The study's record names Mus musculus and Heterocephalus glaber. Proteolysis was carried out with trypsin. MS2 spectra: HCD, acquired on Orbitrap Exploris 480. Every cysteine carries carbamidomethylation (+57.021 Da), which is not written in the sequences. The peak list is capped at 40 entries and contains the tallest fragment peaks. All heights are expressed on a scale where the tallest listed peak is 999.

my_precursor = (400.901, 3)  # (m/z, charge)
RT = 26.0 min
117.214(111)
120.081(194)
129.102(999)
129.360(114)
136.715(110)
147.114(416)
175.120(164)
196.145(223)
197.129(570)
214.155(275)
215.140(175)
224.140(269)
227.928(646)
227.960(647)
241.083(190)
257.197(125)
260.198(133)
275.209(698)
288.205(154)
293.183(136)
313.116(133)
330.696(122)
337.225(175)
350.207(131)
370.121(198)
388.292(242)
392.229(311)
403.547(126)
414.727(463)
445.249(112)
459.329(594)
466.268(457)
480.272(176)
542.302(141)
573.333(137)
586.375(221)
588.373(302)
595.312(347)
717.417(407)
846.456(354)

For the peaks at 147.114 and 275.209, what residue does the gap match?
The gap equals 128.095 and corresponds to lysine (K), which has a residue mass of 128.095.

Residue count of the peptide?
Length: 10 residues.

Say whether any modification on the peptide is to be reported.
No, nothing to report.

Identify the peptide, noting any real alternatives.
QLIEEEAIKK (prob. 99%)

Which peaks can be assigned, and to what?
129.102 [y1-H2O], 147.114 [y1], 214.155 [a2], 224.140 [b2-H2O], 257.197 [y2-H2O], 275.209 [y2], 337.225 [b3-H2O], 350.207 [y6-H2O++], 388.292 [y3], 414.727 [y7-H2O++], 459.329 [y4], 466.268 [b4-H2O], 480.272 [y8++], 588.373 [y5], 595.312 [b5-H2O], 717.417 [y6], 846.456 [y7]

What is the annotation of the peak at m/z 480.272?
The m/z 480.272 peak is y8++, meaning the last 8 residues (IEEEAIKK), charge 2+.